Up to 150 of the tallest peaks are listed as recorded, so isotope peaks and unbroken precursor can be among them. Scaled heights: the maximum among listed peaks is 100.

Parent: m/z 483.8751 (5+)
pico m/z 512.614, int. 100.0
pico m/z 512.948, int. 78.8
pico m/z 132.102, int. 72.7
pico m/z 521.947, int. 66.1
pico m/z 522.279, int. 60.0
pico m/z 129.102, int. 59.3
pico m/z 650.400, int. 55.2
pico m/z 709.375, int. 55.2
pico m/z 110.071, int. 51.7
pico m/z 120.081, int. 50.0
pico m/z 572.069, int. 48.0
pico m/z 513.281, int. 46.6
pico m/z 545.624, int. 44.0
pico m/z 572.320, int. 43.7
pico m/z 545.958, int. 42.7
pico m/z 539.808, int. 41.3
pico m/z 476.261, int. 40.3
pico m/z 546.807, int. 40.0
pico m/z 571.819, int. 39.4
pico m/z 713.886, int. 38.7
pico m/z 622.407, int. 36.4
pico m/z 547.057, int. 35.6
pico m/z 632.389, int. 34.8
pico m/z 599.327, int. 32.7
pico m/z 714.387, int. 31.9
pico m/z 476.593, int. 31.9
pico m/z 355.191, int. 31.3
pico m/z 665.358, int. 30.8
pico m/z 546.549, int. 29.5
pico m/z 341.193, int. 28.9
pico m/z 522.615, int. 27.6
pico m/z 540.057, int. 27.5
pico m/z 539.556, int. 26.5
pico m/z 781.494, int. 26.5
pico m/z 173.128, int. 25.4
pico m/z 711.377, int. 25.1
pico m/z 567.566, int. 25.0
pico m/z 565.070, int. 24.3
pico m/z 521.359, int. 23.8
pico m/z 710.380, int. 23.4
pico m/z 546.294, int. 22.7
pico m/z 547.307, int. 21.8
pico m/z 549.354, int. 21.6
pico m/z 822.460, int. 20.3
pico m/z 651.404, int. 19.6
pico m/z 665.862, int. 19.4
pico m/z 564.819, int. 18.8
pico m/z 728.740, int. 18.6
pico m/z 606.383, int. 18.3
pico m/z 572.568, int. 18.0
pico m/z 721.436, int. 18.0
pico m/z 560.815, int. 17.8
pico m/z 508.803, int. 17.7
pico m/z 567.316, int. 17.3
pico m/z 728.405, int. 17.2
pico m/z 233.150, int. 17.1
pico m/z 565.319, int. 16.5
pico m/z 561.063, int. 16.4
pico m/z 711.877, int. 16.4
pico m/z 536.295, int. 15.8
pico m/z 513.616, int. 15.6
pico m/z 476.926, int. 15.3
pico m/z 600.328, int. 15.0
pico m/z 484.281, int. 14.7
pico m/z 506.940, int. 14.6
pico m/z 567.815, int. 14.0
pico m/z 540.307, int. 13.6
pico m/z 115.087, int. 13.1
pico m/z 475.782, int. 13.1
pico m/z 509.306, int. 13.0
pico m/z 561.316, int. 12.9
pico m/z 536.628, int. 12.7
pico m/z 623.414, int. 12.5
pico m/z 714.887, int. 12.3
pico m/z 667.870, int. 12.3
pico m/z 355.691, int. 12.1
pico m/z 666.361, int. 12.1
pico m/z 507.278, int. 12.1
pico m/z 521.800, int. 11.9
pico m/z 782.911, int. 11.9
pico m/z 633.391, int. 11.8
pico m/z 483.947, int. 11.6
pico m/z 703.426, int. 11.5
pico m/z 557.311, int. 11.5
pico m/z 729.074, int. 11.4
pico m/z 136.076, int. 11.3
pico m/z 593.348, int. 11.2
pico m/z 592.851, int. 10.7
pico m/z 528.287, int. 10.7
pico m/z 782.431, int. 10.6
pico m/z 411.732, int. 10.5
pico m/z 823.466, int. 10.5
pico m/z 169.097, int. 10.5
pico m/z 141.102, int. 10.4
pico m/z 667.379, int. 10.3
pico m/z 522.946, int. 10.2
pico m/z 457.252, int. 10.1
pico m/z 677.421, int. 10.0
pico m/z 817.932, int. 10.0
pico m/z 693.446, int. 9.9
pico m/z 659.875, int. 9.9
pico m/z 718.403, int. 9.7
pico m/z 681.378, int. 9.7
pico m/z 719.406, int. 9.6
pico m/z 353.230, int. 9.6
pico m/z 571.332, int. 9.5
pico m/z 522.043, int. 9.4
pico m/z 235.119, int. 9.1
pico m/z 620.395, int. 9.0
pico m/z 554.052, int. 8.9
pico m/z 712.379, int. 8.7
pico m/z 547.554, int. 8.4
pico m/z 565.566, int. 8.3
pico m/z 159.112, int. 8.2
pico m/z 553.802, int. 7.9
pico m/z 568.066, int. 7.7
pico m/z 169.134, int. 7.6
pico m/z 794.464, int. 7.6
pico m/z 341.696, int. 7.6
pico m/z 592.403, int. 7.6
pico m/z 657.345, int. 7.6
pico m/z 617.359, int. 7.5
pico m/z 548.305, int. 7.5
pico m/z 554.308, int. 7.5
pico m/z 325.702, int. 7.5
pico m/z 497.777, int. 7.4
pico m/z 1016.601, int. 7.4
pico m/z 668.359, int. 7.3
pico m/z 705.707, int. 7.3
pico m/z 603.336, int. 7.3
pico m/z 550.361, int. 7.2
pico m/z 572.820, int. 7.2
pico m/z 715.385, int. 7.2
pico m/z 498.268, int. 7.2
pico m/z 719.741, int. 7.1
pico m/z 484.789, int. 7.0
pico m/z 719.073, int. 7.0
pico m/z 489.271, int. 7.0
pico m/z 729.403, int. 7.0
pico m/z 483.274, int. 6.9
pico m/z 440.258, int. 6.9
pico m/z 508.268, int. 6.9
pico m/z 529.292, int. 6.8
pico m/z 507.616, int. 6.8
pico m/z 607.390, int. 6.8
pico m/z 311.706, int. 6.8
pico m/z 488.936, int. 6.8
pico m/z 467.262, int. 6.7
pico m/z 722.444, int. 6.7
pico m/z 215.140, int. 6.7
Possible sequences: {"AGIRSSHIKYICPHAPVRPVTL": "confident"}
Chemical formula: C109H179N33O27S
Monoisotopic mass: 2414.3369 Da
Precursor error: +0.9 ppm
Explained intensity: 39%
Protein match: Acyl-protein thioesterase 1 (LYPLA1, O75608)
Residues: 42-63
Measured neutral mass: 2414.339 Da
Interpreted peaks: 110.071 imm(H), 132.102 y1, 136.076 imm(Y), 215.140 y2-H2O, 233.150 y2, 353.230 internal PVR, 355.191 b7 2+, 355.691 b7 2+ isotope, 411.732 b8 2+, 467.262 b9-NH3 2+, 475.782 b9 2+, 476.261 b13 3+, 476.593 b13 3+ isotope, 476.926 b13 3+ 2nd isotope, 489.271 y13 3+, 521.947 b14 3+, 522.279 b14 3+ isotope, 522.615 b14 3+ 2nd isotope, 522.946 b14 3+ 3rd isotope, 545.624 b15 3+, 545.958 b15 3+ isotope, 546.294 b15 3+ 2nd isotope, 549.354 internal PVRPV, 550.361 internal PVRPV isotope, 557.311 b10 2+, 572.320 b6, 650.400 internal PVRPVT, 651.404 internal PVRPVT isotope, 665.358 b12 2+, 665.862 b12 2+ isotope, 666.361 b12 2+ 2nd isotope, 681.378 a7, 709.375 b7, 710.380 b7 isotope, 713.886 b13 2+, 714.387 b13 2+ isotope, 714.887 b13 2+ 2nd isotope, 715.385 b13 2+ 3rd isotope, 728.405 b20 3+, 728.740 b20 3+ isotope, 729.074 b20 3+ 2nd isotope, 729.403 b20 3+ 3rd isotope, 781.494 y7, 794.464 a8, 817.932 b15 2+, 822.460 b8, 823.466 b8 isotope

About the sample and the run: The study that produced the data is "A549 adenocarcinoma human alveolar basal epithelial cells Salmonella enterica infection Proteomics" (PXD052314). Species listed for the study: Escherichia coli and Homo sapiens. The sample: strain: A549; material: cells. Protease digestion: not performed. MS instrument: Orbitrap Exploris 480 | fragmentation: HCD.